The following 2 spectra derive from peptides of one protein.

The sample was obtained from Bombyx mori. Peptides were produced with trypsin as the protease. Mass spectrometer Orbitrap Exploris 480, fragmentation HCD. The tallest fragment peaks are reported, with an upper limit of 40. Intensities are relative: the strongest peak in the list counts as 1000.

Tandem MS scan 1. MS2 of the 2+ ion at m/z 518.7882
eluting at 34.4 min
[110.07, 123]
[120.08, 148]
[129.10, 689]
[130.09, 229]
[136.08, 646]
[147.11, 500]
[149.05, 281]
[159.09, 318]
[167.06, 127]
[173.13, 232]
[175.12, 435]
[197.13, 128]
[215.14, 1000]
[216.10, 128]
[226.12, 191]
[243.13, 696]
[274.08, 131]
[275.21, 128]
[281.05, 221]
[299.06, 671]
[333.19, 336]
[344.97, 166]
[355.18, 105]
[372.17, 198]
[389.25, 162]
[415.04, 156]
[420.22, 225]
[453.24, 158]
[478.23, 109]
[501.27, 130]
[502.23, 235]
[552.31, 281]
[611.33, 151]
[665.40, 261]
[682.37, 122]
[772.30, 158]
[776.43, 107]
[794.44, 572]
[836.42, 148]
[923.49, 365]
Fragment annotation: y1 +K (147.11) | y2 +K (275.21) | y3 +N (389.25) | y4 +Y (552.31) | y5 +L (665.40) | y6 +E (794.44) | y7 +E (923.49) | b2 +LE (243.13) | b3 +E (372.17) | y1-H2O (129.10) | y1-NH3 (130.09) | y6-H2O (776.43) | y7-H2O 2+ (453.24) | a2 (215.14) | immonium Y (136.08)
Top candidate: LEELYNKK (prob. 99%)

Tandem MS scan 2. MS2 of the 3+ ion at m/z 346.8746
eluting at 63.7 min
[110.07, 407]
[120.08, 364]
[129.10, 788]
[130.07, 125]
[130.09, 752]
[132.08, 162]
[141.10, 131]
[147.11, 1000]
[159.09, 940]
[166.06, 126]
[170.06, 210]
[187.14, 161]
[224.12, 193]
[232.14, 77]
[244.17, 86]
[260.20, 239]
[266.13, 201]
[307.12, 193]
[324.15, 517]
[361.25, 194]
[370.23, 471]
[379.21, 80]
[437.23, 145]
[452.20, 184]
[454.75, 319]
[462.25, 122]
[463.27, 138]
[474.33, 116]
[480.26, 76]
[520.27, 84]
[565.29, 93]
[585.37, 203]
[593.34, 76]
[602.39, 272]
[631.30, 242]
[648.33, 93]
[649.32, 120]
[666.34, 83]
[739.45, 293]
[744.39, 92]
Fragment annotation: y1 +K (147.11) | y2 +L (260.20) | y3 +T (361.25) | y4 +L (474.33) | y5 +Q (602.39) | y6 +H (739.45) | y6 2+ (370.23) | y7 2+ +W (463.27) | b3 +LWH (437.23) | b4 +Q (565.29) | y1-H2O (129.10) | y1-NH3 (130.09) | y5-NH3 (585.37) | y7-NH3 2+ (454.75) | internal-HQ (266.13) | internal-WH (324.15) | internal-HQL (379.21) | internal-WHQ (452.20) | internal-HQLT (480.26) | immonium H (110.07) | immonium W (159.09)
Top candidate: LWHQLTLK (prob. 99%)

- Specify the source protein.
  26S proteasome non-ATPase regulatory subunit 13 (693113, Q2F5J1).

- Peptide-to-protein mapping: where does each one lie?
  LEELYNKK (32-39), LWHQLTLK (40-47).

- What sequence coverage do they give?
  4% coverage, from 16 of 385 residues.